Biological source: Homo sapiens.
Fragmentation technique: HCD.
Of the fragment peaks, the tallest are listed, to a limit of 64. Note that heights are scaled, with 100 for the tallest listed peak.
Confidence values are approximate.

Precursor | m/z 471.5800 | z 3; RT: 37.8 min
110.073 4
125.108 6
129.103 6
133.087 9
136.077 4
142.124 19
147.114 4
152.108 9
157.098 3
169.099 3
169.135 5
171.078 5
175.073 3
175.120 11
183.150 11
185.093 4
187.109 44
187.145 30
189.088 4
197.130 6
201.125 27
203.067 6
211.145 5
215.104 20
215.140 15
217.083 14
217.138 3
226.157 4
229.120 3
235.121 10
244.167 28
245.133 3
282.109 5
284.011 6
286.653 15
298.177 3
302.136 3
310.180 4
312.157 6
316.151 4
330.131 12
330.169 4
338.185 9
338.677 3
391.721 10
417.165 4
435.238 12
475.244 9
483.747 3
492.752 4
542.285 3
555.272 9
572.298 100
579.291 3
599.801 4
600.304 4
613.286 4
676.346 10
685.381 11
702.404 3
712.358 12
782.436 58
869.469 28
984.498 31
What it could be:
1. LTDVDSPLPHYR (99%)
PTMs: none
Chemical formula: C63H97N17O20
Calculated mass: 1411.7096 Da
Error: +6.1 ppm
Explained intensity: 75%
Source protein: Ermin (ERMN, Q8TAM6)
Location: 33-44
Stretches of unproven order: L1-T2
Marked peaks: y4 (572.298), y6 (782.436), int. DV-CO (187.109), y8 (984.498), a2 (187.145), y7 (869.469), int. DV (215.104), b2 (215.140), y4 2+ (286.653), int. TD (217.083), int. DVD (330.131), y7 2+ (435.238), y5 (685.381), int. PL-CO (183.150), y1 (175.120), int. PH (235.121), y6 2+ (391.721), y3 (475.244), y2 (338.185), y4-NH3 (555.272), b3-H2O (312.157), int. DS (203.067), b2-H2O (197.130), int. PL (211.145), y10 2+ M+1 (600.304), int. DVDS (417.165), immonium H (110.073), b6-H2O (613.286), b3 (330.169), int. SP (185.093), y8 2+ (492.752), int. TDV (316.151), int. TD-CO (189.088), y10 2+ (599.801), immonium Y (136.077), int. VDS (302.136), int. SPL (298.177), int. DS-CO (175.073), y8-H2O 2+ (483.747), y9 2+ (542.285), int. SP-CO (157.098)